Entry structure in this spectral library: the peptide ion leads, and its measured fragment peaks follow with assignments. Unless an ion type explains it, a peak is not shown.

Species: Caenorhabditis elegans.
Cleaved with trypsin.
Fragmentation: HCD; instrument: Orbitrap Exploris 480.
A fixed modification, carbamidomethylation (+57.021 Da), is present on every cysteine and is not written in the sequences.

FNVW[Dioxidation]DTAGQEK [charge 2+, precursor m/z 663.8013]
(120.080; 999) [Imm-F]  (129.102; 103) [y1-H2O]
(147.112; 94) [y1]  (234.123; 88) [a2]
(245.091; 138) [b2-NH3]  (262.117; 633) [b2]
(461.233; 187) [y4]  (532.270; 160) [y5]
(633.316; 216) [y6]  (748.339; 308) [y7]
(966.414; 410) [y8]  (1065.478; 324) [y9]
Posterior probability: 0.90

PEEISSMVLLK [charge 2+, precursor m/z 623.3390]
(147.112; 270) [y1]  (199.106; 776) [a2]
(227.101; 894) [b2]  (260.197; 381) [y2]
(356.144; 871) [b3]  (373.281; 259) [y3]
(469.226; 207) [b4]  (690.421; 251) [y6]
(777.447; 815) [y7]  (873.395; 223) [b8]
(890.533; 468) [y8]  (1019.582; 999) [y9]
(1148.625; 587) [y10]
Posterior probability: 0.99